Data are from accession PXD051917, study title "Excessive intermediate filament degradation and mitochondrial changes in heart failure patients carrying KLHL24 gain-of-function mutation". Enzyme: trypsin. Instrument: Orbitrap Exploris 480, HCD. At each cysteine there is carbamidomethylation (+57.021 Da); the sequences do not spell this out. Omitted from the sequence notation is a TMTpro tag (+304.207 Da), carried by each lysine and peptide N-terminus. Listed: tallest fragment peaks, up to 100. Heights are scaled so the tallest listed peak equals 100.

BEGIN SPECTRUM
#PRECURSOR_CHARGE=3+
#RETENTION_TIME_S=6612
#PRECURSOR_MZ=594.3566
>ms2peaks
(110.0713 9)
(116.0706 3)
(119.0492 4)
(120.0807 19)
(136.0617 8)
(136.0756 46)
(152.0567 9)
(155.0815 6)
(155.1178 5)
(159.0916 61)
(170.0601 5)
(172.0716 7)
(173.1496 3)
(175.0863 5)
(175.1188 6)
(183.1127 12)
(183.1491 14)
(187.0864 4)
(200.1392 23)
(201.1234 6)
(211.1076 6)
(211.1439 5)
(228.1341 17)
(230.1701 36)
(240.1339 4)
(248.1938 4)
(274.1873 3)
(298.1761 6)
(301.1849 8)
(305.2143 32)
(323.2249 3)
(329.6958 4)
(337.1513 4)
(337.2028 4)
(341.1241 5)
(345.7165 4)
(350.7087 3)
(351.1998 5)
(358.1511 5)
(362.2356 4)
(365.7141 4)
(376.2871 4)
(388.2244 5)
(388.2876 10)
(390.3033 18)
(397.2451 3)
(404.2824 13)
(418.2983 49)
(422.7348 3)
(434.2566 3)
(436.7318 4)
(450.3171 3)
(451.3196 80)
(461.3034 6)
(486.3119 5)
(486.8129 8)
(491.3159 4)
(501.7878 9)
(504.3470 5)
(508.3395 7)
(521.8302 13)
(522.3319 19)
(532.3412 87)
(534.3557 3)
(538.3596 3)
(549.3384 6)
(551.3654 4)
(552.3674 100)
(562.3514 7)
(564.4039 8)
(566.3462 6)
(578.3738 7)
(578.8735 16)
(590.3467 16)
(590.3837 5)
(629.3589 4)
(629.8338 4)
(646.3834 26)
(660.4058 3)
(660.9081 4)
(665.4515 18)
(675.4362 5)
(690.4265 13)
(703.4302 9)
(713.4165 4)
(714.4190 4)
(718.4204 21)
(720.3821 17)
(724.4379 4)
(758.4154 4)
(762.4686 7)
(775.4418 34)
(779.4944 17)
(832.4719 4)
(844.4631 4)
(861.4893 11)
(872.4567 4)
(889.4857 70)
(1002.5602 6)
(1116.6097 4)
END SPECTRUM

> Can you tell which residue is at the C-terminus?
Lysine (K).

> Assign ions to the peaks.
y1 +K: 451.32
y2 +T: 552.37
y3 +I: 665.45
y4 +N: 779.49
b1 +I: 418.30
b2 +N: 532.34
b3 +W: 718.42
b4 +G: 775.44
b5 +N: 889.49
b6 +L: 1002.56
b7 +N: 1116.61
y2-H2O: 534.36
y4-NH3: 762.47
b4-NH3: 758.42
b5-NH3: 872.46
a1: 390.30
a2: 504.35
a3: 690.43
a5: 861.49
internal GN: 172.07
internal NL-CO: 200.14
internal NL: 228.13
internal NWG: 358.15
immonium W: 159.09
intact tag: 305.21

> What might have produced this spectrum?
INWGNLNITK
Estimated probability: 0.99

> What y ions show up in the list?
y1, y2, y3 and y4.

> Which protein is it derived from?
Bifunctional glutamate/proline--tRNA ligase (EPRS1, P07814), residues 569 to 578.

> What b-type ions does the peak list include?
b1, b2, b3, b4, b5, b6 and b7.